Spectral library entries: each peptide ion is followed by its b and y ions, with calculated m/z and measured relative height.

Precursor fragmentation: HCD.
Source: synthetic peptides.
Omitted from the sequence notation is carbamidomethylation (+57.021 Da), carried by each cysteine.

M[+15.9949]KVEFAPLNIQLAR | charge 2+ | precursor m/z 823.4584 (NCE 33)
• 175.119,8 = y1
• 246.156,3 = y2
• 276.138,36 = b2
• 359.240,3 = y3
• 375.206,32 = b3
• 462.785,1 = y8 2+
• 487.299,6 = y4
• 504.249,10 = b4
• 600.383,3 = y5
• 651.317,5 = b5
• 714.426,5 = y6
• 722.354,10 = b6
• 749.941,3 = y13 2+
• 827.510,3 = y7
• 924.562,100 = y8
• 995.600,50 = y9
• 1142.668,47 = y10
• 1271.711,73 = y11
• 1370.779,51 = y12
• 1498.874,2 = y13

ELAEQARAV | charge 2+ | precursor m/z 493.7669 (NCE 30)
• 118.086,7 = y1
• 189.123,6 = y2
• 243.134,26 = b2
• 272.664,3 = y5 2+
• 314.171,5 = b3
• 337.185,4 = y6 2+
• 345.224,15 = y3
• 372.704,5 = y7 2+
• 416.262,46 = y4
• 429.246,3 = y8 2+
• 443.214,2 = b4
• 544.320,68 = y5
• 673.363,52 = y6
• 744.400,100 = y7
• 798.410,1 = b7
• 857.484,3 = y8

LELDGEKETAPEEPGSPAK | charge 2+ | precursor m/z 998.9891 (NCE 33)
• 147.113,4 = y1
• 243.134,27 = b2
• 315.203,51 = y3
• 556.309,100 = y6
• 657.309,6 = b6
• 670.838,8 = y13 2+
• 685.352,6 = y7
• 763.870,6 = y15 2+
• 877.926,18 = y17 2+
• 911.447,78 = y9
• 914.447,18 = b8
• 982.484,29 = y10
• 1015.494,6 = b9
• 1083.532,29 = y11
• 1086.531,35 = b10
• 1212.574,27 = y12
• 1340.669,8 = y13
• 1441.669,8 = b13

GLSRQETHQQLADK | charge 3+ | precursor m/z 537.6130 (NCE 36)
• 147.113,42 = y1
• 171.113,6 = b2
• 262.140,39 = y2
• 333.177,20 = y3
• 414.246,8 = b4
• 420.222,16 = y7 2+
• 446.261,15 = y4
• 455.230,27 = b8 2+
• 470.746,8 = y8 2+
• 519.260,73 = b9 2+
• 542.305,6 = b5
• 583.289,100 = b10 2+
• 639.831,25 = b11 2+
• 671.347,42 = b6
• 675.350,10 = b12 2+
• 702.378,19 = y6
• 720.863,10 = y12 2+
• 732.863,18 = b13 2+
• 772.395,40 = b7
• 839.437,8 = y7
• 909.454,37 = b8
• 1037.512,9 = b9

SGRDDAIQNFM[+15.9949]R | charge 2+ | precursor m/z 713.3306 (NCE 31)
• 145.061,4 = b2
• 175.119,44 = y1
• 301.162,18 = b3
• 416.189,35 = b4
• 479.223,4 = b9 2+
• 531.216,100 = b5
• 552.757,5 = b10 2+
• 583.266,6 = y4
• 602.253,16 = b6
• 711.324,19 = y5
• 715.337,32 = b7
• 824.408,7 = y6
• 843.396,29 = b8
• 895.445,37 = y7
• 957.438,31 = b9
• 1010.472,5 = y8
• 1104.507,15 = b10
• 1125.499,7 = y9
• 1251.542,7 = b11

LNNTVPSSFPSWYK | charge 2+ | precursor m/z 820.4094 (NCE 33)
• 147.113,3 = y1
• 228.134,20 = b2
• 310.176,4 = y2
• 342.177,9 = b3
• 443.225,13 = b4
• 496.255,5 = y3
• 542.293,4 = b5
• 549.766,2 = y9 2+
• 583.287,2 = y4
• 680.340,42 = y5
• 827.409,6 = y6
• 914.441,6 = y7
• 1001.473,4 = y8
• 1098.526,100 = y9
• 1197.594,9 = y10
• 1298.642,3 = y11
• 1412.684,2 = y12